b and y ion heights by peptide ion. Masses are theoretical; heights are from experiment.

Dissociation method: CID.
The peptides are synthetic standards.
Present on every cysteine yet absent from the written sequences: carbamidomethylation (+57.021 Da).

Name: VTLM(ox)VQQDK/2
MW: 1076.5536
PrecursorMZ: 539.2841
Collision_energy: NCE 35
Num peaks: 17
201.1234 11 b2
262.1397 10 y2
314.2074 2 b3
382.6840 4 y6++
390.1983 18 y3
439.2260 100 y7++
461.2428 20 b4
489.7499 32 y8++
518.2569 32 y4
560.3112 11 b5
617.3253 36 y5
688.3698 14 b6
764.3607 38 y6
816.4284 9 b7
877.4448 54 y7
931.4553 9 b8
978.4924 8 y8

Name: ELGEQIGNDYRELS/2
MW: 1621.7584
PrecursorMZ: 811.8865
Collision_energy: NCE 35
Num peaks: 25
429.1980 2 b4
448.7090 2 y7++
504.2776 10 y4
557.2566 5 b5
597.7911 2 y10++
638.3018 9 b11++
662.3124 1 y11++
667.3409 19 y5
670.3406 15 b6
690.8231 7 y12++
702.8231 56 b12++
727.3621 4 b7
747.3652 2 y13++
759.3652 100 b13++
782.3679 9 y6
841.4050 2 b8
896.4108 9 y7
953.4323 67 y8
956.4319 9 b9
1066.5164 21 y9
1119.4952 4 b10
1194.5750 7 y10
1275.5964 6 b11
1380.6390 3 y12
1404.6390 3 b12

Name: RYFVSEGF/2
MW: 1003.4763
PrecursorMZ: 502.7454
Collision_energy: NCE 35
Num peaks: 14
166.0863 41 y1
223.1077 61 y2
320.1717 5 b2
352.1503 22 y3
391.6952 2 b6++
420.2060 33 b7++
439.1823 69 y4
467.2401 16 b3
538.2507 13 y5
566.3085 84 b4
653.3406 39 b5
685.3192 4 y6
782.3832 100 b6
839.4046 93 b7

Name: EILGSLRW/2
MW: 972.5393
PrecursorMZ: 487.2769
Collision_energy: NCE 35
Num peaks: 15
205.0972 38 y1
243.1339 21 b2
356.2180 9 b3
361.1983 30 y2
366.2136 100 y6++
385.2320 3 b7++
413.2395 3 b4
422.7556 2 y7++
474.2823 42 y3
500.2715 1 b5
561.3143 25 y4
613.3555 2 b6
618.3358 89 y5
731.4199 56 y6
769.4567 24 b7

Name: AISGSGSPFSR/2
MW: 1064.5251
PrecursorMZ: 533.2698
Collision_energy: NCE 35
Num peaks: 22
185.1284 18 b2
262.1510 2 y2
272.1605 10 b3
325.6665 1 y6++
329.1819 5 b4
369.1825 2 y7++
397.6932 1 y8++
409.2194 2 y3
416.2140 15 b5
441.2092 52 y9++
473.2354 8 b6
497.7513 6 y10++
506.2722 36 y4
560.2675 9 b7
593.3042 13 y5
650.3256 36 y6
657.3203 2 b8
737.3577 15 y7
794.3792 23 y8
804.3887 2 b9
881.4112 100 y9
891.4207 2 b10